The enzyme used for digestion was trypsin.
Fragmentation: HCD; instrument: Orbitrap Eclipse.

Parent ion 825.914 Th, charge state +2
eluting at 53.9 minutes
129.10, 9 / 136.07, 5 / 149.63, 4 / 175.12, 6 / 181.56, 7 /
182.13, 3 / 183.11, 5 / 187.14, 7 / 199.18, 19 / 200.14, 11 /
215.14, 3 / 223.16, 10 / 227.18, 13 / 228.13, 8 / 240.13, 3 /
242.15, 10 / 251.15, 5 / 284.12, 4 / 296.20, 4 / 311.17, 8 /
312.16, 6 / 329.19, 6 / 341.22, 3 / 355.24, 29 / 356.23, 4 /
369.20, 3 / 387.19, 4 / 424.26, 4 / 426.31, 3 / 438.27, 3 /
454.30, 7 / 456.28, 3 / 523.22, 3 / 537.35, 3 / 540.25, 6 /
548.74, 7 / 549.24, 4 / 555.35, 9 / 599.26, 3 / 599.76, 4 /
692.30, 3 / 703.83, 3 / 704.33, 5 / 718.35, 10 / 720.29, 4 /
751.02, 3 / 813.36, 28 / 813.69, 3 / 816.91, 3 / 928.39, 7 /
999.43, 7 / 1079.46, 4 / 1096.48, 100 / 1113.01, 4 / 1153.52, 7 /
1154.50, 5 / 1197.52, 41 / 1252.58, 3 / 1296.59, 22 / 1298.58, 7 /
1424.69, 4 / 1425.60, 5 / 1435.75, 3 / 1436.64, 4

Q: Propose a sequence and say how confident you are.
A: LLQVTPADSGEYVCR
Assignment confidence: 0.99

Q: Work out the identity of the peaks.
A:
m/z 1096.48: y10
m/z 1197.52: y11
m/z 355.24: b3
m/z 813.36: y7
m/z 1296.59: y12
m/z 199.18: a2
m/z 227.18: b2
m/z 200.14: QV-CO internal
m/z 242.15: LQ internal
m/z 555.35: b5
m/z 228.13: QV internal
m/z 928.39: y8
m/z 548.74: y10++
m/z 999.43: y9
m/z 454.30: b4
m/z 175.12: y1
m/z 540.25: y4
m/z 136.07: immonium Y
m/z 704.33: y13-NH3++
m/z 284.12: PAD internal
m/z 599.76: y11++ isotope
m/z 1079.46: y10-NH3
m/z 703.83: y13-H2O++
m/z 426.31: a4
m/z 341.22: LQV internal
m/z 816.91: prec-H2O++
m/z 599.26: y11++

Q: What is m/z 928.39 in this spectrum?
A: Peak at m/z 928.39, assigned y8: the last 8 residues (DSGEYVCR), charge 1+.

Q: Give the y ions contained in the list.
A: y1, y4, y7, y8, y9, y10, y11 and y12.

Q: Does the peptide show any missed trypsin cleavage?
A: Zero missed sites.